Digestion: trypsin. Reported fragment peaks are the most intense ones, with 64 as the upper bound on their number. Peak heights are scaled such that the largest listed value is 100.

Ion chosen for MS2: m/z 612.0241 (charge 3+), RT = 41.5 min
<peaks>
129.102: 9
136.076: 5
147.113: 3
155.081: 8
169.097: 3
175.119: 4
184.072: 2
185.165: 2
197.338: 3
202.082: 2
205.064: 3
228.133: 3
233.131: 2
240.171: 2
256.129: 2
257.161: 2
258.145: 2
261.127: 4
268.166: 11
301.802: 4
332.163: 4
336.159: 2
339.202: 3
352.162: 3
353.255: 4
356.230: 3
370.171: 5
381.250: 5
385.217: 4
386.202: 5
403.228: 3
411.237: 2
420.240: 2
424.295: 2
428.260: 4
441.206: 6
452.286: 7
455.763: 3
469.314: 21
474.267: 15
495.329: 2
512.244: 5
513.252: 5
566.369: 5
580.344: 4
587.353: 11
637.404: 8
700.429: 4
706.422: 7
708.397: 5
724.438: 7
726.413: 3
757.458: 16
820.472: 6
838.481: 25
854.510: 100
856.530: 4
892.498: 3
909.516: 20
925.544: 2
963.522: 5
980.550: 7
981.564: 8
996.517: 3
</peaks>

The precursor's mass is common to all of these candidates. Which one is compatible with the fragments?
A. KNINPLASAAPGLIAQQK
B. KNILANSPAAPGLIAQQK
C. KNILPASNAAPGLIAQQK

Candidate C.

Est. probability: 0.99
Ion assignments: 854.510 is y8; 838.481 is b8; 469.314 is b4; 909.516 is b9; 757.458 is y7; 474.267 is y4; 587.353 is y5; 268.166 is int. PGL; 129.102 is y1-H2O; 637.404 is b6; 155.081 is int. PG; 724.438 is b7; 452.286 is b4-NH3; 980.550 is b10; 706.422 is b7-H2O; 820.472 is b8-H2O; 441.206 is int. PASNA; 381.250 is int. PGLI; 963.522 is b10-NH3; 370.171 is int. PASN; 386.202 is y3-NH3; 566.369 is b5; 512.244 is int. PASNAA; 700.429 is y6; 385.217 is y3-H2O; 580.344 is int. PGLIAQ; 403.228 is y3; 228.133 is int. NI; 147.113 is y1; 339.202 is b3-NH3; 356.230 is b3; 169.097 is int. PA; 892.498 is b9-NH3; 925.544 is y9; 258.145 is y2-NH3; 257.161 is y2-H2O; 184.072 is int. SN-H2O; 256.129 is int. PAS; 202.082 is int. SN